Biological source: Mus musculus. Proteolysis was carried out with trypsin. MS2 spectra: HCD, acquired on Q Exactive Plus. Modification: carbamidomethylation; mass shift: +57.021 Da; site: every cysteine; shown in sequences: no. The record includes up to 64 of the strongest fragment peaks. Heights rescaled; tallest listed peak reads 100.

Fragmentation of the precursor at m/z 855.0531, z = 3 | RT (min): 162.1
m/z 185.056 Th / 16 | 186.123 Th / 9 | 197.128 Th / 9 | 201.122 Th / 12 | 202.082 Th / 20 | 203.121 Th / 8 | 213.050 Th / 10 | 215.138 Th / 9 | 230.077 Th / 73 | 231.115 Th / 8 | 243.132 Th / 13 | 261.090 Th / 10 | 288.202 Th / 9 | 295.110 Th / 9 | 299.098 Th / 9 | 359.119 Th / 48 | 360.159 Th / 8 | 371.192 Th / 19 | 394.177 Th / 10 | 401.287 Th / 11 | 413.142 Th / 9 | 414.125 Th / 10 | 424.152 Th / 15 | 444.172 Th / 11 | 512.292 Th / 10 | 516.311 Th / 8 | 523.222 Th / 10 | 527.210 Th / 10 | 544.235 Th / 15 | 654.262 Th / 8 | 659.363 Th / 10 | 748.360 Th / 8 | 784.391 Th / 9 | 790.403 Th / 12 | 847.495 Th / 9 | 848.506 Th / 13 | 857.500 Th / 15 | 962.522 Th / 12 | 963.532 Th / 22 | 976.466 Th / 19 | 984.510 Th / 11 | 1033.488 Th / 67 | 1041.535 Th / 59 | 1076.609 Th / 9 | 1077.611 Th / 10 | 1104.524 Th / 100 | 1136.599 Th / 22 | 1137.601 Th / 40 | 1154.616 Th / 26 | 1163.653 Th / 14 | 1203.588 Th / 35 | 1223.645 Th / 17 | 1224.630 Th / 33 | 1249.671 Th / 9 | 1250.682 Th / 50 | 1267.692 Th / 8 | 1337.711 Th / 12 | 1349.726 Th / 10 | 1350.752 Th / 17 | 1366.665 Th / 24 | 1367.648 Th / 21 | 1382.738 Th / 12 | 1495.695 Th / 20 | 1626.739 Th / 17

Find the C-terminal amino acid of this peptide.
R = arginine.

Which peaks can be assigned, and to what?
288.202,y2 +LR
512.292,y4 +SH
659.363,y5 +F
790.403,y6 +M
976.466,y8 +GE
1033.488,y9 +G
1104.524,y10 +A
1203.588,y11 +V
1366.665,y12 +Y
1495.695,y13 +E
748.360,y13^2
1626.739,y14 +M
230.077,b2 +DN
544.235,b5 +SNL
213.050,b2-NH3
299.098,b3-H2O
413.142,b4-H2O
414.125,b4-NH3
527.210,b5-NH3
202.082,a2
203.121,internal-MV-CO
231.115,internal-MV
261.090,internal-ME
295.110,internal-YM
360.159,internal-VME
394.177,internal-YMV
424.152,internal-MEY
523.222,internal-VMEY

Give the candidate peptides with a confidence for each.
DNSNLYMVMEYVAGGEMFSHLR (99%)
Another precursor seems to contribute: NDEVSSLDAFLDLIR, charge 2, m/z 853.93; its peaks: b3 359.119, y3 401.287, y4 516.311, y11 1249.671